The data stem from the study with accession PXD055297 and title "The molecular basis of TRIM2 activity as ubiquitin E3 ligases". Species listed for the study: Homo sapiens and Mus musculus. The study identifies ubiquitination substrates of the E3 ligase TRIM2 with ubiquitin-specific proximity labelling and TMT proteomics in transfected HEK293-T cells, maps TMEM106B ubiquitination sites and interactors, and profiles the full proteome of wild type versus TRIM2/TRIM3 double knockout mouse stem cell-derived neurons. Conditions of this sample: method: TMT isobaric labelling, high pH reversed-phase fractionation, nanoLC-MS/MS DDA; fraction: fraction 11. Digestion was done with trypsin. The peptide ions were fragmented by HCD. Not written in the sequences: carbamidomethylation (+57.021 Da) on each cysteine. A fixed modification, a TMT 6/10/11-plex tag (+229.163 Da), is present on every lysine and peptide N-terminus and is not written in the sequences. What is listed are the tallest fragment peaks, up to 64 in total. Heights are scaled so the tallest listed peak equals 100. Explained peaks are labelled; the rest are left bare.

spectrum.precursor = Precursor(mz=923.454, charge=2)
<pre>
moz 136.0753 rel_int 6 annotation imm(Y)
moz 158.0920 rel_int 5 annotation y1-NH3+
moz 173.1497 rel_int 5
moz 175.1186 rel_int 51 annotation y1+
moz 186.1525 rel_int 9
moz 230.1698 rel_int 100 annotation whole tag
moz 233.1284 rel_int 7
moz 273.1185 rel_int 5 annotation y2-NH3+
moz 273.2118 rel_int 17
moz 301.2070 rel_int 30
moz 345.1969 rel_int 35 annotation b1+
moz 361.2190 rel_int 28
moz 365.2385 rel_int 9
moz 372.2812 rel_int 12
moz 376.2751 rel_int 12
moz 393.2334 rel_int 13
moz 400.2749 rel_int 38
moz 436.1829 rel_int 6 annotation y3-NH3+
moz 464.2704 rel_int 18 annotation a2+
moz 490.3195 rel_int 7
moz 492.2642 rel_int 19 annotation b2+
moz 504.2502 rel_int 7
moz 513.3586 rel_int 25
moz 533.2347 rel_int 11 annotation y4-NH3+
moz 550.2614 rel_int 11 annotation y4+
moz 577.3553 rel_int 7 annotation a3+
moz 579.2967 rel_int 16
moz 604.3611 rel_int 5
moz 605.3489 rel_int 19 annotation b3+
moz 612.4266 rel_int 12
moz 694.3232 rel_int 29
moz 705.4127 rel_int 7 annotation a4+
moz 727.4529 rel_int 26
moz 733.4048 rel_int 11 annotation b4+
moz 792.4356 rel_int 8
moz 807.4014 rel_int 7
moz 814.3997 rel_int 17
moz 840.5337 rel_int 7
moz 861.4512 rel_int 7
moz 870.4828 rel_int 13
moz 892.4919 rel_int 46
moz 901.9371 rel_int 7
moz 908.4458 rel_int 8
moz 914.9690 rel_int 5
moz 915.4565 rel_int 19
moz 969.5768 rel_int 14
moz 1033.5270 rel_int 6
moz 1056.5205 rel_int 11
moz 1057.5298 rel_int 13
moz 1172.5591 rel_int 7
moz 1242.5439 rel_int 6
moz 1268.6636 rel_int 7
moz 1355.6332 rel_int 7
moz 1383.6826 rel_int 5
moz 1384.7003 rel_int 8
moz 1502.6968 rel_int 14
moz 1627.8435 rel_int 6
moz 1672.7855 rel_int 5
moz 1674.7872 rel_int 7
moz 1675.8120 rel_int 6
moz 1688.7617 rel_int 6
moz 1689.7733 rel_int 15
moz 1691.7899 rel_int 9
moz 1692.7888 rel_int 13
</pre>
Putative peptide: DFLQQNGYTPYDR
Confidence: high, 99%
Molecular formula: C80[13C]4H121N20[15N]O26
Cleavages seen: 6 of 12
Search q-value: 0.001
Precursor neutral mass: 1844.893 Da
Termini: one end was not made by the enzyme
Order not fixed by the main ion series: Q5-T9, P10-D12